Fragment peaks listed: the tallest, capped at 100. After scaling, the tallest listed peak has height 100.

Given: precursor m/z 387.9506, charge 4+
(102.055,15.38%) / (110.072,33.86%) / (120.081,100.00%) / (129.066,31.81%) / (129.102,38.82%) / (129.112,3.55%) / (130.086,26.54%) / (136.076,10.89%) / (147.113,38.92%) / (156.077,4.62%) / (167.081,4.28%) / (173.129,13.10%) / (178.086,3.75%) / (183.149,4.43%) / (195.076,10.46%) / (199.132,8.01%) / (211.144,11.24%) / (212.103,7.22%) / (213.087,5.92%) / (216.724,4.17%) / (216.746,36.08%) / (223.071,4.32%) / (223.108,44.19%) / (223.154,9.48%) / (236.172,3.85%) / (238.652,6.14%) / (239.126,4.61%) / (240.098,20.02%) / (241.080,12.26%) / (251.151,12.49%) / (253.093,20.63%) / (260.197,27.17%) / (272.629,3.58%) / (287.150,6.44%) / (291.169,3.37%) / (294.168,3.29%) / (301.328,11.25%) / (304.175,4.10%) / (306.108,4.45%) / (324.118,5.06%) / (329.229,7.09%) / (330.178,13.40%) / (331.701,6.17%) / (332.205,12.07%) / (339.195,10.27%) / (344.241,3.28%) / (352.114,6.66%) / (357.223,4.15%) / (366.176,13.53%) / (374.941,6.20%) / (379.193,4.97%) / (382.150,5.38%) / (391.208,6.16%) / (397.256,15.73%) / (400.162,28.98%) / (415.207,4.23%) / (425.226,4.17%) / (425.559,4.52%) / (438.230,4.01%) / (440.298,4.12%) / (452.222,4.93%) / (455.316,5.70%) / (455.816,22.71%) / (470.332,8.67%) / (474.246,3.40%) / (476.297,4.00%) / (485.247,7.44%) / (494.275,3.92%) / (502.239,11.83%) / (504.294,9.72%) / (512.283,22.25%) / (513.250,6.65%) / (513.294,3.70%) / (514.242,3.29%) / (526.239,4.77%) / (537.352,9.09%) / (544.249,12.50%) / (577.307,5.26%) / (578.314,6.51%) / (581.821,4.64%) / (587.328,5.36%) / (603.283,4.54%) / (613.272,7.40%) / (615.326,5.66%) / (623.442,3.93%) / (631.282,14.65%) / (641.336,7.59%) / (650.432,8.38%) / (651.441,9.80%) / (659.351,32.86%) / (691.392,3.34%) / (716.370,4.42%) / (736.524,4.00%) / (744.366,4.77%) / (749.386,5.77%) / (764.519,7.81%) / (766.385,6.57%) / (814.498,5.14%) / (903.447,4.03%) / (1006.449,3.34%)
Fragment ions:
147.113  y1
260.197  y2
397.256  y3
199.132  y3++
512.283  y4
659.351  y5
330.178  y5++
339.195  y8+++
581.821  y9++
129.102  y1-H2O
130.086  y1-NH3
494.275  y4-H2O
641.336  y5-H2O
240.098  b2-H2O
241.080  b2-NH3
102.055  a1
357.223  int(RSI)
366.176  int(DHI)
391.208  int(FRS)
400.162  int(FDH)
504.294  int(FRSI)
110.072  immonium H
120.081  immonium F
129.112  immonium R
Likeliest peptide: EQEFRSIFDHIK
Confidence in the match: 0.99
Mods: none | Elemental formula: C70H105N19O21 | Monoisotopic mass: 1547.7732 Da | Intensity explained: 45% | Backbone bonds with an ion: 7 of 11 | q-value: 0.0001 | Source protein: Bcl-2-associated transcription factor 1 (Bclaf1, Q8K019) | Location: 580-591 | Taxon: Mus musculus | Order not shown by the fragments: E1-E3, R5-I7

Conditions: The sample was sourced from Mus musculus. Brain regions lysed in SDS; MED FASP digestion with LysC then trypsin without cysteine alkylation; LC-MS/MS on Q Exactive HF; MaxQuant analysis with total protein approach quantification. Experimental condition: strain: C57BL/10J; extract: SDS lysate, MED FASP LysC and trypsin digest. Enzyme: trypsin. Instrument used: Q Exactive HF. Fragmentation used: HCD.